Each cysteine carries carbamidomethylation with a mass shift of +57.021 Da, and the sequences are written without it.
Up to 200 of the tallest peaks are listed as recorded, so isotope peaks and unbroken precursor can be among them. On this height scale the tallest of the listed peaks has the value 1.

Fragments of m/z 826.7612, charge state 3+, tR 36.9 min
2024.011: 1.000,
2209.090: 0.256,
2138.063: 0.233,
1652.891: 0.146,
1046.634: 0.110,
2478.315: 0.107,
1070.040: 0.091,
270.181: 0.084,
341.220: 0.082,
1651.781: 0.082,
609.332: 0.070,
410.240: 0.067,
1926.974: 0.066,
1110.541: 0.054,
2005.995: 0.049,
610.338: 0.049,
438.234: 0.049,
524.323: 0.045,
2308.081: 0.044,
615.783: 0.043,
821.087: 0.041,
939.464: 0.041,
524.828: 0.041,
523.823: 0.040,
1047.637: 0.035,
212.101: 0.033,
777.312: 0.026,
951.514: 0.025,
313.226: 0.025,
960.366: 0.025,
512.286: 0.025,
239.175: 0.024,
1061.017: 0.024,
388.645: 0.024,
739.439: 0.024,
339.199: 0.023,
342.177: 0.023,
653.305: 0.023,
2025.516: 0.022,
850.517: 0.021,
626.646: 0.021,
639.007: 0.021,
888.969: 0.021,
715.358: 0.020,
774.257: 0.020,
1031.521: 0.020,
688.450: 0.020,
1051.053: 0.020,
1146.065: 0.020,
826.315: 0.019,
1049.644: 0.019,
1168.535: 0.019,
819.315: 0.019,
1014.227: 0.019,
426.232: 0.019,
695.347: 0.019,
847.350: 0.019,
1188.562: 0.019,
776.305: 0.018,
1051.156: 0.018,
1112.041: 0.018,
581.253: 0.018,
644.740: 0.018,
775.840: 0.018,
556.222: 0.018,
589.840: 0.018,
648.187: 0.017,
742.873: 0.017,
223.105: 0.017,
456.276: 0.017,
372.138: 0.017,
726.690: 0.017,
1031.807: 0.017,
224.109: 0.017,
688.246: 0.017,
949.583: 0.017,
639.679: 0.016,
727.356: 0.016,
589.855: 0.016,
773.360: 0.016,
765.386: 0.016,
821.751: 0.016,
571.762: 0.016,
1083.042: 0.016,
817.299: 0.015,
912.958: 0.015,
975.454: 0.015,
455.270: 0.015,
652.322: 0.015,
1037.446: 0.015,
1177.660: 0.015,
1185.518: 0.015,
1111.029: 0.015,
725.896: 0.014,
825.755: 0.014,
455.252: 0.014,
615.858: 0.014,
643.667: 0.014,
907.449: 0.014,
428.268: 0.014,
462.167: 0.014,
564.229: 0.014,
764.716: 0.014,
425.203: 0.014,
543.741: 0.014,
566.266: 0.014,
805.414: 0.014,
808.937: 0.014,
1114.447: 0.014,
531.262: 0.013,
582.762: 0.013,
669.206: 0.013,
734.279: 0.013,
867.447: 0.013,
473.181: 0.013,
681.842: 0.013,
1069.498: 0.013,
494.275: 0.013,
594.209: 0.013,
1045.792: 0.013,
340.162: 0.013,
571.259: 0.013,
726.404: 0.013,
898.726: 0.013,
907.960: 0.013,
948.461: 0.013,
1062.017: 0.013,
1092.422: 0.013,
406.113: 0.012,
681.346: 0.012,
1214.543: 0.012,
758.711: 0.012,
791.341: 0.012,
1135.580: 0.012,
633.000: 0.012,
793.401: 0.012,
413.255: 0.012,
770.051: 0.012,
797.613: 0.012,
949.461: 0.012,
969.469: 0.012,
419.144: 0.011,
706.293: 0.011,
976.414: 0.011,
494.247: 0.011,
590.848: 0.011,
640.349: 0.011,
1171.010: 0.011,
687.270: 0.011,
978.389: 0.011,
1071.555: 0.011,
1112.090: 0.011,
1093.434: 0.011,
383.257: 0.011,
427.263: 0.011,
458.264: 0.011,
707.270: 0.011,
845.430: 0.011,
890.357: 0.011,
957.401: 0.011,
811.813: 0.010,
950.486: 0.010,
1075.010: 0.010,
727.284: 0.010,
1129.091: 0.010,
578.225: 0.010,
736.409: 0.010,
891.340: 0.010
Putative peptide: GIVANPNCTTMAAMPVLKPLHDK, probability 99%
Monoisotopic mass: 2477.2593 Da; Precursor mass error: +1.0 ppm; Bonds covered: 12 of 22; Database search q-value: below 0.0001; Protein: Aspartate-semialdehyde dehydrogenase (asd, A0A0H3CDS9); Taxon: Caulobacter vibrioides; Measured neutral mass: 2477.262 Da; Order not fixed by the main ion series: G1-V3, N7-C8, M11-A13, L17-K18, L20-K23
Peak annotations: 270.181 b3 | 313.226 a4 | 341.220 b4 | 438.234 b5-17 | 455.270 b5 | 473.181 int. PNCT | 494.275 y4-18 | 512.286 y4 | 523.823 y9^2 | 524.323 y9^2 13C | 524.828 y9^2 13C2 | 609.332 y5 | 610.338 y5 13C | 615.858 y11-18^2 | 725.896 y13^2 | 726.404 y13^2 13C | 821.087 precursor-17^3 | 850.517 y7 | 949.583 y8 | 1031.521 b20-18^2 | 1046.634 y9 | 1047.637 y9 13C | 1061.017 y19-17^2 | 1146.065 y21-17^2 | 1177.660 y10 | 1652.891 y15 | 1926.974 y17 | 2005.995 y18-18 | 2024.011 y18 | 2138.063 y19 | 2209.090 y20

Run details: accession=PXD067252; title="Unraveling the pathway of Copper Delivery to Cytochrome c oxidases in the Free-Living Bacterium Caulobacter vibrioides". The sample was sourced from Caulobacter vibrioides NA1000. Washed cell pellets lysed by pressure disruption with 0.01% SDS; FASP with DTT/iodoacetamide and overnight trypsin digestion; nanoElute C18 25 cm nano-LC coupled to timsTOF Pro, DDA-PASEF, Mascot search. The protease here was trypsin. Spectra were acquired on timsTOF Pro.